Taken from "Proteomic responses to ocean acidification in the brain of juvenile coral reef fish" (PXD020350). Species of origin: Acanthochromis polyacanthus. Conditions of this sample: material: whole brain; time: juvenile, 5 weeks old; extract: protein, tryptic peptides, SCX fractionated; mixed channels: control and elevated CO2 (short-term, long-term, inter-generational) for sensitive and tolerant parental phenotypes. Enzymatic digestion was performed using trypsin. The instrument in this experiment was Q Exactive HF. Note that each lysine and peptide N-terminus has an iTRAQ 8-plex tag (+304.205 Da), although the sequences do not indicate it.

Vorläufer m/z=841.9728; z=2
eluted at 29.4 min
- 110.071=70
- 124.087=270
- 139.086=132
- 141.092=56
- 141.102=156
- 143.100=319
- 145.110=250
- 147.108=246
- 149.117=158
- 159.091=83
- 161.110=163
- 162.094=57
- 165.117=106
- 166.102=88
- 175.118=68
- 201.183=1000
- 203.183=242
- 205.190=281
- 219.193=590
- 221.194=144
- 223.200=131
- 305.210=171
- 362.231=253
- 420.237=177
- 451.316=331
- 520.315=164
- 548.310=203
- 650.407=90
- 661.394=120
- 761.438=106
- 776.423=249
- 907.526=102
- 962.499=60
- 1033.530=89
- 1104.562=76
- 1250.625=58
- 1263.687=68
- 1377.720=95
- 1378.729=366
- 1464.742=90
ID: GWIDWAAQK (confidence 99%)
Modifications: only the fixed ones | Elemental formula: C65[13C]14H119N19[15N]2O19 | Calculated monoisotopic mass: 1681.9401 Da | Precursor error: -5.4 ppm | Bond coverage: 8 of 8 | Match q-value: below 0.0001 | Stretches of unproven order: none
What each peak is: 159.091: imm. W, 305.210: intact tag, 362.231: b(1), 451.316: y(1), 520.315: a(2), 548.310: b(2), 650.407: y(3), 661.394: b(3), 776.423: b(4), 907.526: y(5), 962.499: b(5), 1033.530: b(6), 1104.562: b(7)